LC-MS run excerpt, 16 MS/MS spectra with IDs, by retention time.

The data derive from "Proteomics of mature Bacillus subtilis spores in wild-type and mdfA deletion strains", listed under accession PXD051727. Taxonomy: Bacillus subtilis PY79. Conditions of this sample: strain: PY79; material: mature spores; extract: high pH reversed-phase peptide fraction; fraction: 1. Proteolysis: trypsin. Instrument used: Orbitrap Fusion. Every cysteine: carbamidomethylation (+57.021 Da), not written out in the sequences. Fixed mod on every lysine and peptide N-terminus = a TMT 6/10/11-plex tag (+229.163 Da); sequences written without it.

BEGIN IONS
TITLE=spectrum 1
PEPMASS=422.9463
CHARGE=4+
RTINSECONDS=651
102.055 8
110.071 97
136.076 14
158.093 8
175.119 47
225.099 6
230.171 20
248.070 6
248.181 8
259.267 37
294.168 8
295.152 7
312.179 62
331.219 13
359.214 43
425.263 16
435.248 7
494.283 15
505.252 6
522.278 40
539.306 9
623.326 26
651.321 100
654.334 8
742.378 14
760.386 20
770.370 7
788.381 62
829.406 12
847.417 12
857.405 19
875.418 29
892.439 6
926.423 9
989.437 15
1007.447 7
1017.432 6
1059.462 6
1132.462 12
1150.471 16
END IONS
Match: EYEHSCDNLHR
Assignment confidence: 99%
Molecular formula: C67[13C]4H106N21[15N]O24S
Error: -0.9 ppm
Source protein: UPF0111 protein YkaA (ykaA, O34454)
Residues: 147-157
Residues whose order the peaks leave open: none
Matched peaks: 102.06 Imm-E; 110.07 Imm-H; 136.08 Imm-Y; 158.09 y(1)-NH3; 175.12 y(1); 225.10 internal-HS; 230.17 intact tag; 248.07 internal-SC; 294.17 y(2)-H2O; 295.15 y(2)-NH3; 312.18 y(2); 331.22 a(1); 359.21 b(1); 425.26 y(3); 494.28 a(2); 522.28 b(2); 539.31 y(4); 623.33 a(3); 651.32 b(3); 654.33 y(5); 760.39 a(4); 770.37 b(4)-H2O; 788.38 b(4); 847.42 a(5); 857.41 b(5)-H2O; 875.42 b(5); 1017.43 b(6)-H2O; 1132.46 b(7)-H2O; 1150.47 b(7)

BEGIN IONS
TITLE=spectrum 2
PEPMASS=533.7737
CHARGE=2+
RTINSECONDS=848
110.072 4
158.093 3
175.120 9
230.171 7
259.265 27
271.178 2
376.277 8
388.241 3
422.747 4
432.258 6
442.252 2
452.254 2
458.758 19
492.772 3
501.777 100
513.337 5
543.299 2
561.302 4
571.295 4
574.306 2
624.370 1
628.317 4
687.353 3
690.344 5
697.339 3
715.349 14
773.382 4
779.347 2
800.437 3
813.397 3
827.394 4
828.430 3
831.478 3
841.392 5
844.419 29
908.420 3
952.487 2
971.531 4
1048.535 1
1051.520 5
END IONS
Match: M(ox)EEGSLR
Assignment confidence: 90%
Molecular formula: C40[13C]4H76N11[15N]O16S
Error: +0.1 ppm
Source protein: Aspartyl/glutamyl-tRNA(Asn/Gln) amidotransferase subunit B (gatB, O30509)
Residues: 185-191
Residues whose order the peaks leave open: G4-S5
Matched peaks: 158.09 y(1)-NH3; 175.12 y(1); 230.17 intact tag; 271.18 y(2)-NH3; 432.26 y(4); 442.25 b(2)-CH4SO; 501.78 p-CH4SO++; 561.30 y(5); 571.30 b(3)-CH4SO; 628.32 b(4)-CH4SO; 690.34 y(6); 715.35 b(5)-CH4SO; 779.35 b(5); 828.43 b(6)-CH4SO

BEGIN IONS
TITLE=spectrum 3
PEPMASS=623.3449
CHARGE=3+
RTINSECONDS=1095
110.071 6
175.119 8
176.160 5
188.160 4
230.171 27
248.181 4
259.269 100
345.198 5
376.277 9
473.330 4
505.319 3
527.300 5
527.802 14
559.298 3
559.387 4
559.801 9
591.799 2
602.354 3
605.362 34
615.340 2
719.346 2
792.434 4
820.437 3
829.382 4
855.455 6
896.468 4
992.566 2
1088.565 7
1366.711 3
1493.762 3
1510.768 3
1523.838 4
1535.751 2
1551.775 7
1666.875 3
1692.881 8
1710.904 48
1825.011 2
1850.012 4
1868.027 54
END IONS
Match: DGSTEKGTEEK
Assignment confidence: 90%
Molecular formula: C70[13C]12H137N16[15N]3O29
Error: -0.8 ppm
Source protein: Stage II sporulation protein Q (spoIIQ, P71044)
Residues: 247-257
Residues whose order the peaks leave open: G2-E5, G7-E9
Matched peaks: 230.17 intact tag; 345.20 b(1); 376.28 y(1); 505.32 y(2); 719.35 b(5); 792.43 y(5); 1523.84 y(10); 1868.03 p

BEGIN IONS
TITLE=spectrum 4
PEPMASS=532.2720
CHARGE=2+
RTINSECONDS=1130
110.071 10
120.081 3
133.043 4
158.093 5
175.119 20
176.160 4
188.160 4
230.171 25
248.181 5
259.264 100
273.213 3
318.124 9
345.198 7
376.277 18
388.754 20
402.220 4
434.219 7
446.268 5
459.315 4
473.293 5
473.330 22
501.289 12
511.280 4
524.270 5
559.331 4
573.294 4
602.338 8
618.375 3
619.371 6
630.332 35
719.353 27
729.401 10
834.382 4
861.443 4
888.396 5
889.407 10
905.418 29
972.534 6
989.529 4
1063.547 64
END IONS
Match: DGVEVCR
Assignment confidence: 99%
Molecular formula: C40[13C]4H75N12[15N]O15S
Error: -3.4 ppm
Source protein: Transcriptional regulatory protein WalR (walR, P37478)
Residues: 60-66
Residues whose order the peaks leave open: none
Matched peaks: 133.04 Imm-C(cam); 158.09 y(1)-NH3; 175.12 y(1); 230.17 intact tag; 318.12 y(2)-NH3; 345.20 b(1); 402.22 b(2); 434.22 y(3); 473.29 a(3); 501.29 b(3); 602.34 a(4); 630.33 b(4); 719.35 y(6); 729.40 b(5); 1063.55 p

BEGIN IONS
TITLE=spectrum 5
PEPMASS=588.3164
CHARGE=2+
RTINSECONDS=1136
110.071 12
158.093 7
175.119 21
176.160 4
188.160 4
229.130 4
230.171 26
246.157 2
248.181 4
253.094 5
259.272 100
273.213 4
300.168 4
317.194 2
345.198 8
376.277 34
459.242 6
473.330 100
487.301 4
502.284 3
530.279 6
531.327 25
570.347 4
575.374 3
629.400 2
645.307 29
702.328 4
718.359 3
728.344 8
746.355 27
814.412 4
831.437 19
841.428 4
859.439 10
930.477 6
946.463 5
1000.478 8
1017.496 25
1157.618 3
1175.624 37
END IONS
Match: DNADTLAAR
Assignment confidence: 99%
Molecular formula: C45[13C]4H83N14[15N]O18
Error: +3.2 ppm
Source protein: Sporulation-specific N-acetylmuramoyl-L-alanine amidase (cwlC, Q06320)
Residues: 233-241
Residues whose order the peaks leave open: none
Matched peaks: 158.09 y(1)-NH3; 175.12 y(1); 229.13 y(2)-NH3; 230.17 intact tag; 246.16 y(2); 300.17 y(3)-NH3; 317.19 y(3); 345.20 b(1); 459.24 b(2); 502.28 a(3); 530.28 b(3); 531.33 y(5); 645.31 b(4); 718.36 a(5); 728.34 b(5)-H2O; 746.36 b(5); 814.41 y(8)-NH3; 831.44 y(8); 841.43 b(6)-H2O; 859.44 b(6); 930.48 b(7); 1175.62 p

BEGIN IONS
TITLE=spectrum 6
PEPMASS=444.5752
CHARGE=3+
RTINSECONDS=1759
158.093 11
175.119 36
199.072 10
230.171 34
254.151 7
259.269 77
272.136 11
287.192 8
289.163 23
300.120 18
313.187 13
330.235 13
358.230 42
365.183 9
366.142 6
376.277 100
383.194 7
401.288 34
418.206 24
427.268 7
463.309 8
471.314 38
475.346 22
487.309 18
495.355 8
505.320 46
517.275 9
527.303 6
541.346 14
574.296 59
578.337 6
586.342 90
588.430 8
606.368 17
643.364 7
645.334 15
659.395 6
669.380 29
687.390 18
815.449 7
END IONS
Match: GALDTAGVENR
Assignment confidence: 99%
Molecular formula: C52[13C]4H95N16[15N]O20
Error: -0.5 ppm
Source protein: Small ribosomal subunit protein uS12 (rpsL, P21472)
Residues: 113-123
Residues whose order the peaks leave open: none
Matched peaks: 158.09 y(1)-NH3; 175.12 y(1); 230.17 intact tag; 272.14 y(2)-NH3; 287.19 b(1); 289.16 y(2); 330.24 a(2); 358.23 b(2); 365.18 y(7)-NH3++; 418.21 y(3); 471.31 b(3); 517.28 y(4); 574.30 y(5); 586.34 b(4); 645.33 y(6); 659.40 a(5); 669.38 b(5)-H2O; 687.39 b(5); 815.45 b(7)

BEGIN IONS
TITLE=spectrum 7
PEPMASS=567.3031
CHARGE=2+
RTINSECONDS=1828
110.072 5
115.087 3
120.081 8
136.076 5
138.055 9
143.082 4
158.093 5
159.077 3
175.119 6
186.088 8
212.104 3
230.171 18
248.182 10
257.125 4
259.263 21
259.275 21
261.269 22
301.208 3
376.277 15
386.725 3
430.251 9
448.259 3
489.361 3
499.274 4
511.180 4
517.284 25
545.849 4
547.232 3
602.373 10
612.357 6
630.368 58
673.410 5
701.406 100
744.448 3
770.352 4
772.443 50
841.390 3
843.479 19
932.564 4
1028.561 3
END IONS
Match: AESLAAANAS
Assignment confidence: 99%
Molecular formula: C44[13C]4H81N12[15N]O18
Error: -0.9 ppm
Source protein: Amidohydrolase AmhX (amhX, P54983)
Residues: 374-383
Residues whose order the peaks leave open: N8-A9
Matched peaks: 115.09 internal-AA-CO; 143.08 internal-AA; 158.09 internal-AN-CO; 159.08 y(2)-H2O; 186.09 internal-AN; 230.17 intact tag; 257.13 internal-AAN; 301.21 b(1); 430.25 b(2); 499.27 b(3)-H2O; 517.28 b(3); 602.37 a(4); 612.36 b(4)-H2O; 630.37 b(4); 673.41 a(5); 701.41 b(5); 744.45 a(6); 772.44 b(6); 843.48 b(7); 1028.56 b(9)

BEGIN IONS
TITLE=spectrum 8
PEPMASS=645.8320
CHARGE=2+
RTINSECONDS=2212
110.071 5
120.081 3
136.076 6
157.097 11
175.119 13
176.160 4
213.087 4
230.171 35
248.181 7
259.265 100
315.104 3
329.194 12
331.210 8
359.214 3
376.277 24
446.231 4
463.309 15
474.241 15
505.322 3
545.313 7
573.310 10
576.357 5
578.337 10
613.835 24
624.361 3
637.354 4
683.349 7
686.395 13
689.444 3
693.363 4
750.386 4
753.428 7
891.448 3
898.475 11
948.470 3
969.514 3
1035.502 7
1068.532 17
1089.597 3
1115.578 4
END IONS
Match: EDVLPDAM(ox)R
Assignment confidence: 99%
Molecular formula: C51[13C]4H92N13[15N]O19S
Error: +0.5 ppm
Source protein: UPF0735 ACT domain-containing protein YszB (yszB, P21204)
Residues: 11-19
Residues whose order the peaks leave open: P5-D6
Matched peaks: 175.12 y(1); 230.17 intact tag; 329.19 y(3)-CH4SO; 359.21 b(1); 474.24 b(2); 545.31 a(3); 573.31 b(3); 613.84 p-CH4SO++; 686.40 b(4); 753.43 y(7)-CH4SO; 898.48 b(6); 969.51 b(7)

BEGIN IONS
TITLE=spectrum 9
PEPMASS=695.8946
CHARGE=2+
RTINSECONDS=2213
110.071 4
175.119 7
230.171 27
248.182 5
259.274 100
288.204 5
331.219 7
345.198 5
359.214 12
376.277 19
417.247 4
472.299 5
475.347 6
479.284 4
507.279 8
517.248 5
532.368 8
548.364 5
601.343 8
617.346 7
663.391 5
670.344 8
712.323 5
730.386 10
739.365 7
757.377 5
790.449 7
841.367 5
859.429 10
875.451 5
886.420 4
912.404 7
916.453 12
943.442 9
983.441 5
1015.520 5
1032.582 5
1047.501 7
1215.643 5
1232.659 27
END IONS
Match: ELEEEGVK
Assignment confidence: 99%
Molecular formula: C55[13C]8H105N11[15N]2O21
Error: -0.8 ppm
Source protein: 5-methyltetrahydropteroyltriglutamate--homocysteine methyltransferase (metE, P80877)
Residues: 192-199
Residues whose order the peaks leave open: none
Matched peaks: 230.17 intact tag; 331.22 a(1); 359.21 b(1); 376.28 y(1); 472.30 b(2); 475.35 y(2); 532.37 y(3); 601.34 b(3); 730.39 b(4); 790.45 y(5); 859.43 b(5); 916.45 b(6); 1015.52 b(7); 1032.58 y(7)
Apparently also in the isolation window: GGYYSEGPAAEMEM(ox)GHR, 3+, precursor 696.31. Ions: 175.12 y(1); 507.28 b(3); 670.34 b(4); 757.38 b(5); 886.42 b(6); 943.44 b(7)

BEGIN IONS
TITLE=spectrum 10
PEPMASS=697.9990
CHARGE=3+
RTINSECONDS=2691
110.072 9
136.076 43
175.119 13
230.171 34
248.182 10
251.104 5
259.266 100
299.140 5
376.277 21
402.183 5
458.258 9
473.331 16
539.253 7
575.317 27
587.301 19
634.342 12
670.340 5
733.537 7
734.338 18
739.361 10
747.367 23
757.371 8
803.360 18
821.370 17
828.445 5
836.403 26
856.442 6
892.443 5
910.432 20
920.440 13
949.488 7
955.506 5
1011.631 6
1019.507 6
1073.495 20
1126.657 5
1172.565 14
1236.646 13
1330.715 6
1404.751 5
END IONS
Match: NNEM(ox)SVVYYGDGETIR
Assignment confidence: 99%
Molecular formula: C86[13C]4H139N22[15N]O32S
Error: -1.4 ppm
Source protein: Poly(glycerol-phosphate) alpha-glucosyltransferase (tagE, P13484)
Residues: 131-146
Residues whose order the peaks leave open: N1-N2, G10-D11, G12-I15
Matched peaks: 136.08 Imm-Y; 175.12 y(1); 230.17 intact tag; 458.26 b(2); 575.32 y(5); 587.30 b(3); 670.34 b(4)-CH4SO; 734.34 b(4); 747.37 y(7); 757.37 b(5)-CH4SO; 803.36 b(5)-H2O; 821.37 b(5); 856.44 b(6)-CH4SO; 892.44 a(6); 910.43 y(8); 920.44 b(6); 955.51 b(7)-CH4SO; 1019.51 b(7); 1073.50 y(9); 1172.57 y(10)

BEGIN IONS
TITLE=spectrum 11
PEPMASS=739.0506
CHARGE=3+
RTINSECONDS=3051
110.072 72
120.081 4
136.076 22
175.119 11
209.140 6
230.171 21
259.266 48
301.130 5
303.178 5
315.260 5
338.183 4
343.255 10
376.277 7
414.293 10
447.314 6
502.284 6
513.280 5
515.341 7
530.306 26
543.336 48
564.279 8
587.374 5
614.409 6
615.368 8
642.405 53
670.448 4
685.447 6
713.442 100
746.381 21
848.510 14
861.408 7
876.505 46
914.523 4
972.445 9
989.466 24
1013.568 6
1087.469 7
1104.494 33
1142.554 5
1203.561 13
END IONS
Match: IAEVAYHVNQDTDNIGAR
Assignment confidence: 99%
Molecular formula: C92[13C]4H152N27[15N]O32
Error: +3.1 ppm
Source protein: ATP-dependent protease ATPase subunit ClpY (clpY, P39778)
Residues: 400-417
Residues whose order the peaks leave open: V8-N9, T12-D13, N14-I15, G16-A17
Matched peaks: 110.07 Imm-H; 136.08 Imm-Y; 175.12 y(1); 230.17 intact tag; 301.13 internal-YH; 303.18 y(3); 315.26 a(1); 343.26 b(1); 414.29 b(2); 513.28 y(5)-NH3; 515.34 a(3); 530.31 y(5); 543.34 b(3); 614.41 a(4); 642.41 b(4); 685.45 a(5); 713.44 b(5); 746.38 y(7); 848.51 a(6); 861.41 y(8); 876.51 b(6); 972.45 y(9)-NH3; 989.47 y(9); 1013.57 b(7)

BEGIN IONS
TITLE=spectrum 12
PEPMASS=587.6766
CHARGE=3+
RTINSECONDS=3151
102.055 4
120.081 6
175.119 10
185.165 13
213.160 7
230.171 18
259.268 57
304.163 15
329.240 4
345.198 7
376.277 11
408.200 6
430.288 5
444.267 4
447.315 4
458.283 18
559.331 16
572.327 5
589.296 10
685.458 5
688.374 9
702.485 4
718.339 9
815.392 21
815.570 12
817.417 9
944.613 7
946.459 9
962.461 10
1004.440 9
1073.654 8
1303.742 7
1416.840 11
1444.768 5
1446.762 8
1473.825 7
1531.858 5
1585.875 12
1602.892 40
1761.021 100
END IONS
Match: DLTEEELGKIR
Assignment confidence: 99%
Molecular formula: C71[13C]8H135N17[15N]2O25
Error: -0.3 ppm
Source protein: Small ribosomal subunit protein uS13 (rpsM, P20282)
Residues: 47-57
Residues whose order the peaks leave open: G8-K9
Matched peaks: 102.06 Imm-E; 175.12 y(1); 230.17 intact tag; 345.20 b(1); 430.29 a(2); 458.28 b(2); 559.33 b(3); 685.46 y(4)-NH3; 688.37 b(4); 702.49 y(4); 815.57 y(5); 817.42 b(5); 944.61 y(6); 946.46 b(6); 1073.65 y(7); 1303.74 y(9); 1416.84 y(10); 1473.83 b(9); 1761.02 p

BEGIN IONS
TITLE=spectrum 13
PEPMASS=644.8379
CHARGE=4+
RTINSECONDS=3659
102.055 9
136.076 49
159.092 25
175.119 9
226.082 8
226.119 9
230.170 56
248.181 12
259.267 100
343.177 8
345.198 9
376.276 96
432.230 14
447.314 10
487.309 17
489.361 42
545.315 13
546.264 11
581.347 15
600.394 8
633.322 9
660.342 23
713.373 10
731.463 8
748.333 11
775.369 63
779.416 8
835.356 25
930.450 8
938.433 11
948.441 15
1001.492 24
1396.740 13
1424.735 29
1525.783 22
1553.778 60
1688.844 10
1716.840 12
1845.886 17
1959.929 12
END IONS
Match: DSIDDYEKEYENQLK
Assignment confidence: 99%
Molecular formula: C105[13C]12H181N22[15N]3O39
Error: -1.4 ppm
Source protein: Stage III sporulation protein AG (spoIIIAG, P49784)
Residues: 91-105
Residues whose order the peaks leave open: E7-K8
Matched peaks: 102.06 Imm-E; 136.08 Imm-Y; 230.17 intact tag; 345.20 b(1); 376.28 y(1); 432.23 b(2); 487.31 internal-EK; 489.36 y(2); 545.32 b(3); 600.39 y(3)-NH3; 660.34 b(4); 731.46 y(4); 775.37 b(5); 779.42 internal-YEKE; 938.43 b(6); 1396.74 a(8); 1424.74 b(8); 1525.78 a(9); 1553.78 b(9); 1688.84 a(10); 1716.84 b(10); 1845.89 b(11); 1959.93 b(12)

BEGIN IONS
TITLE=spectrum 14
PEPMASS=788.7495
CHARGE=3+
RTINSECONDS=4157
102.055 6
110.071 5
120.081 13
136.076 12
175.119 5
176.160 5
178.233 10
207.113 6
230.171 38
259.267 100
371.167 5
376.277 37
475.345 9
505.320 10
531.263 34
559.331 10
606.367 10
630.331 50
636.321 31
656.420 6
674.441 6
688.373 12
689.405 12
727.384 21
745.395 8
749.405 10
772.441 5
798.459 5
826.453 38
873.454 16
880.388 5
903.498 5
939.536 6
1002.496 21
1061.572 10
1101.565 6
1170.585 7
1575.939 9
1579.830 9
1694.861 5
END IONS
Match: DADVPVISNVSADVM(ox)TEK
Assignment confidence: 90%
Molecular formula: C95[13C]8H172N22[15N]2O36S
Error: -1.2 ppm
Source protein: Malonyl CoA-acyl carrier protein transacylase (fabD, P71019)
Residues: 223-240
Residues whose order the peaks leave open: D1-D3, S8-M15
Matched peaks: 102.06 Imm-E; 230.17 intact tag; 376.28 y(1); 505.32 y(2); 531.26 b(3); 606.37 y(3); 630.33 b(4); 689.41 y(4)-CH4SO; 727.38 b(5); 798.46 a(6); 826.45 b(6); 903.50 y(6)-CH4SO; 939.54 b(7); 1061.57 y(8)-CH4SO

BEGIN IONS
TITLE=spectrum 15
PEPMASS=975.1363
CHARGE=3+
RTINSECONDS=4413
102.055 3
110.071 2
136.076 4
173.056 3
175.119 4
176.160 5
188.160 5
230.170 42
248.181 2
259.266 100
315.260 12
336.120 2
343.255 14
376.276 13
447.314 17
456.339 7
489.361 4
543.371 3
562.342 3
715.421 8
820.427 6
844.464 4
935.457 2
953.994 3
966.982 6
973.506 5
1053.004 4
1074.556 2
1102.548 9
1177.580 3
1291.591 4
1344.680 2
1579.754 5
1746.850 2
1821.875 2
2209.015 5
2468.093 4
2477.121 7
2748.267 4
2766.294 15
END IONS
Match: ILSGDEEEIEMRDLEDEEDAK
Assignment confidence: 90%
Molecular formula: C116[13C]8H201N27[15N]2O49S
Error: -6.4 ppm
Source protein: DNA-directed RNA polymerase subunit beta (rpoB, P37870)
Residues: 1144-1164
Residues whose order the peaks leave open: G4-D5, I9-E10, M11-D13, L14-E15
Matched peaks: 102.06 Imm-E; 230.17 intact tag; 315.26 a(1); 343.26 b(1); 376.28 y(1); 447.31 y(2); 456.34 b(2); 543.37 b(3); 562.34 y(3); 715.42 b(5); 820.43 y(5); 844.46 b(6); 935.46 y(6); 973.51 b(7); 1074.56 a(8); 1102.55 b(8); 1177.58 y(8); 1344.68 b(10); 1579.75 y(11); 1746.85 b(13); 1821.88 y(13); 2209.02 y(16); 2468.09 y(19); 2477.12 b(19)

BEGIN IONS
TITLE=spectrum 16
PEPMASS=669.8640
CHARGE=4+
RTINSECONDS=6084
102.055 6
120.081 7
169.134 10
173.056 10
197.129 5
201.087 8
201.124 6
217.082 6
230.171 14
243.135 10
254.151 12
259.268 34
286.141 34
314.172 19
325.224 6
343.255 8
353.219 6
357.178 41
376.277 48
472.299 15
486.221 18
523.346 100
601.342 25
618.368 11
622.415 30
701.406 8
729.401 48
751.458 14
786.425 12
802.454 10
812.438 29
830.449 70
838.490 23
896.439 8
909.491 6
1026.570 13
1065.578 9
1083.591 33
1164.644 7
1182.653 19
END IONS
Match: IEEQTPVGVLEADDLSEVFK
Assignment confidence: 99%
Molecular formula: C114[13C]8H196N24[15N]2O40
Error: -1.6 ppm
Source protein: Spore coat protein B (cotB, P07789)
Residues: 154-173
Residues whose order the peaks leave open: P6-V7, L10-L15
Matched peaks: 102.06 Imm-E; 120.08 Imm-F; 169.13 internal-PV-CO; 197.13 internal-PV; 201.09 internal-EA; 201.12 internal-LS; 217.08 internal-SE; 230.17 intact tag; 243.14 internal-LE; 254.15 internal-PVG; 314.17 internal-LEA; 343.26 b(1); 353.22 internal-PVGV; 376.28 y(1); 472.30 b(2); 523.35 y(2); 601.34 b(3); 622.42 y(3); 701.41 a(4); 729.40 b(4); 751.46 y(4); 802.45 a(5); 812.44 b(5)-H2O; 830.45 b(5); 838.49 y(5); 909.49 b(6)-H2O; 1026.57 b(7); 1065.58 b(8)-H2O; 1083.59 b(8); 1164.64 b(9)-H2O; 1182.65 b(9)